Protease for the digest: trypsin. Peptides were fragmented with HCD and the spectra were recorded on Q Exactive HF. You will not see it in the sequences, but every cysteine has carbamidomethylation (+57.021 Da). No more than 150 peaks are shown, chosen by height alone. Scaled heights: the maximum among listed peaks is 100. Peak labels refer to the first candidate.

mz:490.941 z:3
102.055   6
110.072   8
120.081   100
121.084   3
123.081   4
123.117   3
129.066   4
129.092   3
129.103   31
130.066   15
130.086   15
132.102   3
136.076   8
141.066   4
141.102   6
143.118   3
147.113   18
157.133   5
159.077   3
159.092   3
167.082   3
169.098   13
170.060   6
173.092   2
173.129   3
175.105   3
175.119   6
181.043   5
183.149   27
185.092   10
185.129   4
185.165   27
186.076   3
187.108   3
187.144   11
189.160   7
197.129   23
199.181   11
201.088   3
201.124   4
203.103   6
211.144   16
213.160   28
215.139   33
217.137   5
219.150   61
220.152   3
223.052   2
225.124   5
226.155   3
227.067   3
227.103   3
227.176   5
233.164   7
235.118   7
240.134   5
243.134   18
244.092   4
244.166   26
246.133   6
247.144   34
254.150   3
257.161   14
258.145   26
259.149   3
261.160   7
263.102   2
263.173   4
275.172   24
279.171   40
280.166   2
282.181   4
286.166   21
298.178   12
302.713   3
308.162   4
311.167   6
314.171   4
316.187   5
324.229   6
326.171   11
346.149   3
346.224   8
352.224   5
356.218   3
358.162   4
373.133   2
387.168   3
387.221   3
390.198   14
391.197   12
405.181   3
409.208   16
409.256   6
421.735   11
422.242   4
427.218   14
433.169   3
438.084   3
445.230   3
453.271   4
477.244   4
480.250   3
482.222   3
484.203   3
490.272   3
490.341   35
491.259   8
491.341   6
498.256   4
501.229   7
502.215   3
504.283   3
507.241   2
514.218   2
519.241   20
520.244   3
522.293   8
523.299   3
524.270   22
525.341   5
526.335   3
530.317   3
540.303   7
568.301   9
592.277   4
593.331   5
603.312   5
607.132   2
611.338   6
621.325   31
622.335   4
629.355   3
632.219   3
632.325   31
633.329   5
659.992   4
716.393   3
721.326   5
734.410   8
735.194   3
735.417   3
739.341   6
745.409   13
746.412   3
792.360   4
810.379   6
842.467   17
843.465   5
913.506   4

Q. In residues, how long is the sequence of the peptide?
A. 13 amino acid residues.

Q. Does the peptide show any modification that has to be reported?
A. None to report.

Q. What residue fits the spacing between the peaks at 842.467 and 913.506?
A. The gap comes to 71.039. The residue that fits is alanine (A), residue mass 71.037.

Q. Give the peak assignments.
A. 147.11 -> y1 +K | 275.17 -> y2 +Q | 390.20 -> y3 +D | 519.24 -> y4 +E | 632.33 -> y5 +L | 745.41 -> y6 +L | 842.47 -> y7 +P | 421.74 -> y7²⁺ | 913.51 -> y8 +A | 243.13 -> b2 +EL | 445.23 -> b4 +TT | 629.36 -> b6 +IA | 129.10 -> y1-H2O | 130.09 -> y1-NH3 | 257.16 -> y2-H2O | 258.15 -> y2-NH3 | 501.23 -> y4-H2O | 502.22 -> y4-NH3 | 225.12 -> b2-H2O | 326.17 -> b3-H2O | 427.22 -> b4-H2O | 540.30 -> b5-H2O | 611.34 -> b6-H2O | 102.06 -> a1 | 215.14 -> a2 | 316.19 -> a3 | 282.18 -> IAP internal | 324.23 -> PLL internal | 356.22 -> LLE internal | 358.16 -> LED internal | 373.13 -> EDQ internal | 387.22 -> TTIA internal | 453.27 -> PLLE internal | 568.30 -> PLLED internal | 259.15 -> y2-NH3 iso1 | 520.24 -> y4 iso1 | 633.33 -> y5 iso1 | 746.41 -> y6 iso1 | 843.47 -> y7 iso1

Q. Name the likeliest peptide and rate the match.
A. ELTTIAPLLEDQK 99%

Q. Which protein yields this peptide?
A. Proteoglycan 4 (CELE_ZC449.5, Q23330, Caenorhabditis elegans), residues 461 to 473.

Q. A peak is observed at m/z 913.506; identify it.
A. The signal at m/z 913.506 is annotated y8: the last 8 residues (APLLEDQK), charge 1+.

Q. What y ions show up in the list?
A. y1, y2, y3, y4, y5, y6, y7 and y8.